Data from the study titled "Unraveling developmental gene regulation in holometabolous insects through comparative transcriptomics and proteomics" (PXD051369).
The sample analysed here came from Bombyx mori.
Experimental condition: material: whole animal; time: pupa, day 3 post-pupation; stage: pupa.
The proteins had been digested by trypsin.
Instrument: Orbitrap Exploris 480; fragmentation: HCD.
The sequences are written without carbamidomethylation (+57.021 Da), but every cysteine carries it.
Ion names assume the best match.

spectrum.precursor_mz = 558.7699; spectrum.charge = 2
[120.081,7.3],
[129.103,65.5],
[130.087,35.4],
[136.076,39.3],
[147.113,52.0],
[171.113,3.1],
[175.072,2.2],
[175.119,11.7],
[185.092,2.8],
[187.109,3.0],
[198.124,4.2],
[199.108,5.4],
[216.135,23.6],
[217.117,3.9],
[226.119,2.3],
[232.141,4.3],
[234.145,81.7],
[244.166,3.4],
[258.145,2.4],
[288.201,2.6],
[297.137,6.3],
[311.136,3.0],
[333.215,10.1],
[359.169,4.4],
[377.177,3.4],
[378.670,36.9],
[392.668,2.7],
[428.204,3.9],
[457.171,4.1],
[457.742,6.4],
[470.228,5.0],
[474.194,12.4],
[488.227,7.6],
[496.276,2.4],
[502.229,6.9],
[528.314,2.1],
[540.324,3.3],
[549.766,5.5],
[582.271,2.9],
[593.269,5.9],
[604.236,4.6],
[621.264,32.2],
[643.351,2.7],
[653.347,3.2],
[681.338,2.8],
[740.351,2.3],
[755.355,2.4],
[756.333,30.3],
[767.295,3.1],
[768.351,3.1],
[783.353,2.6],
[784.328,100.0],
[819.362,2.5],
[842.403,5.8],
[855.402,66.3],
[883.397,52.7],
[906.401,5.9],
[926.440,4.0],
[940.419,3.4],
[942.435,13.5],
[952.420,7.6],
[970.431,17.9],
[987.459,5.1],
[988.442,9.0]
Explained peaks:
* 147.113 = y1 +K
* 234.145 = y2 +S
* 333.215 = y3 +V
* 496.276 = y4 +Y
* 643.351 = y5 +F
* 457.742 = y7++ +RD
* 359.169 = b3 +SDR
* 474.194 = b4 +D
* 621.264 = b5 +F
* 311.136 = b5++
* 784.328 = b6 +Y
* 392.668 = b6++
* 883.397 = b7 +V
* 970.431 = b8 +S
* 129.103 = y1-H2O
* 130.087 = y1-NH3
* 216.135 = y2-H2O
* 217.117 = y2-NH3
* 457.171 = b4-NH3
* 604.236 = b5-NH3
* 767.295 = b6-NH3
* 952.420 = b8-H2O
* 175.072 = a2
* 593.269 = a5
* 756.333 = a6
* 855.402 = a7
* 942.435 = a8
* 549.766 = prec-H2O++
* 187.109 = internal VS
* 582.271 = internal RDFY
* 120.081 = imm F
* 136.076 = imm Y
Top hit: SDRDFYVSK - 99%
Modifications: none
Monoisotopic mass: 1115.5247 Da
Backbone bonds with an ion: 7 of 8
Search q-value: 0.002
Specificity: one end was not made by the enzyme